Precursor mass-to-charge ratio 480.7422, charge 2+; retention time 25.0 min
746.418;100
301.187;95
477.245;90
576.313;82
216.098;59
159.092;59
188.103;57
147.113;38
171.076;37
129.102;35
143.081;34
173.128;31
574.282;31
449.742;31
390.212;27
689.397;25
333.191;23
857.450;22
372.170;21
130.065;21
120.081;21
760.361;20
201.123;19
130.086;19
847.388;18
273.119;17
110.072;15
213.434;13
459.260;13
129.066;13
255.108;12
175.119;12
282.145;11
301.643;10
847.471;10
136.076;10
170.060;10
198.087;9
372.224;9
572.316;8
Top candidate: LSWDSAPGK
Confidence in the match: very high
Elemental formula: C43H65N11O14
Calculated mass: 959.4712 Da
Precursor mass error: -1.5 ppm
Intensity explained: 34%
Cleavages seen: 7 of 8
Precursor neutral mass: 959.470 Da
Residues the ladder does not order: P7-G8
Interpreted peaks: y(1) = 147.113, y(3) = 301.187, y(4) = 372.224, y(5) = 459.260, y(6) = 574.282, y(7) = 760.361, y(8) = 847.388, b(2) = 201.123, y(1)-H2O = 129.102, y(1)-NH3 = 130.086, y(7)-NH3(2+) = 372.170, a(2) = 173.128, W immonium = 159.092

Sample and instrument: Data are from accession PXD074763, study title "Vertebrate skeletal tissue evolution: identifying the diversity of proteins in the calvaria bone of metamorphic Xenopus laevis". Organism: Xenopus laevis. Enzymatic digestion was performed using trypsin. Acquisition: HCD on Q Exactive HF-X.